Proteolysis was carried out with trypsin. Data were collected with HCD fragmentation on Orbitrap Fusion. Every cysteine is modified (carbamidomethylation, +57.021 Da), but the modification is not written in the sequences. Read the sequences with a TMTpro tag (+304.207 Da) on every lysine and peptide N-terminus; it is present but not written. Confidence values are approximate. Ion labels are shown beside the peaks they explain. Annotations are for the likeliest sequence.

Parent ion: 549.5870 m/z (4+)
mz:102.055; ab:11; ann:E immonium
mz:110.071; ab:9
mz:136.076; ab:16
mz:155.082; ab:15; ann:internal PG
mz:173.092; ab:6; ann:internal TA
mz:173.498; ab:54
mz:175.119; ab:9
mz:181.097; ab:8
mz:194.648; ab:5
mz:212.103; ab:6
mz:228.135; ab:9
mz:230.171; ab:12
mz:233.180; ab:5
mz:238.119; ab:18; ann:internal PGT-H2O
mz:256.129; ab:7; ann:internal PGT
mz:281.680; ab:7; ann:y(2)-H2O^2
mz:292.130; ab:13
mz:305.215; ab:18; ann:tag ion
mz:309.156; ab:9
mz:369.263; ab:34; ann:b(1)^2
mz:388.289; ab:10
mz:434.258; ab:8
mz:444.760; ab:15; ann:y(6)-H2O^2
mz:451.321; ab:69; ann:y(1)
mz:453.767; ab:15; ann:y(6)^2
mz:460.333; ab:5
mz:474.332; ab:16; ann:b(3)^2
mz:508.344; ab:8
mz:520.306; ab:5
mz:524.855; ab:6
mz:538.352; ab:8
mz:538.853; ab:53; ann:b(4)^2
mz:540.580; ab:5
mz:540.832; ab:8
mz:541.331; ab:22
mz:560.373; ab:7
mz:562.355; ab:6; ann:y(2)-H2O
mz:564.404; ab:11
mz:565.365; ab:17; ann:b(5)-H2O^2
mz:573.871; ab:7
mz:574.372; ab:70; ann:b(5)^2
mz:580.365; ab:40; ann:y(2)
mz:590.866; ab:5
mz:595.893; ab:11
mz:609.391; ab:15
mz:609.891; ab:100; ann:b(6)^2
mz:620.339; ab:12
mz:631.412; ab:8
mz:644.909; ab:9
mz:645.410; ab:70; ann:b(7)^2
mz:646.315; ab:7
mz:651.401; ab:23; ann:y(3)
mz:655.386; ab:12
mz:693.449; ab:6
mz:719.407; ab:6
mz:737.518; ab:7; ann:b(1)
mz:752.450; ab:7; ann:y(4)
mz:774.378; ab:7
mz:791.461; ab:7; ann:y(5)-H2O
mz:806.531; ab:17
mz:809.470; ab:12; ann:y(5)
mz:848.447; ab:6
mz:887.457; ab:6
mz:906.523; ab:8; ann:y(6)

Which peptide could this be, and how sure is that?
1) KPLEAAAPGTAEK [0.99]

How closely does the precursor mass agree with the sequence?
Calc. m/z 549.5859, error +2.1 ppm.

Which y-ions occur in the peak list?
y1, y2, y3, y4, y5 and y6.

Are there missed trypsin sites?
No missed sites.